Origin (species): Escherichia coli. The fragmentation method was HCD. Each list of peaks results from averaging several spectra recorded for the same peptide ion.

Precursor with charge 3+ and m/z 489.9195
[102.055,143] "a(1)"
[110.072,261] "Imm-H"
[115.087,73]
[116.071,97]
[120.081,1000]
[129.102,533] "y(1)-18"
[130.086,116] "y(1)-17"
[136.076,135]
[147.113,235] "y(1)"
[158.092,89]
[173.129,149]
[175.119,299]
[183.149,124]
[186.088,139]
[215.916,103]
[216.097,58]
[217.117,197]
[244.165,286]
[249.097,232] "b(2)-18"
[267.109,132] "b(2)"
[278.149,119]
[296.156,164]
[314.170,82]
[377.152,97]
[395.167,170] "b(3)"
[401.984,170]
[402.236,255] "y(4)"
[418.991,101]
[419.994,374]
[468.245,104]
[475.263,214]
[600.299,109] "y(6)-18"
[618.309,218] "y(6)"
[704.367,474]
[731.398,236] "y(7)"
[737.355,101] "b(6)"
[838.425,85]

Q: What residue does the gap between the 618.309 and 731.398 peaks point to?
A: The step is 113.089; leucine or isoleucine (L/I) has residue mass 113.084 and matches it.

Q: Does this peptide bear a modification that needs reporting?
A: No, there is none to report.

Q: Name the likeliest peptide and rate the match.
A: EHQITQLESPSAK
ID confidence: 99%
Could also be: none

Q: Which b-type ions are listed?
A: b2, b3 and b6.

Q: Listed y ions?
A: y1, y4, y6 and y7.

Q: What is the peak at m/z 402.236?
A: mz=402.236; ion=y(4); description=the last 4 residues (PSAK), charge 1+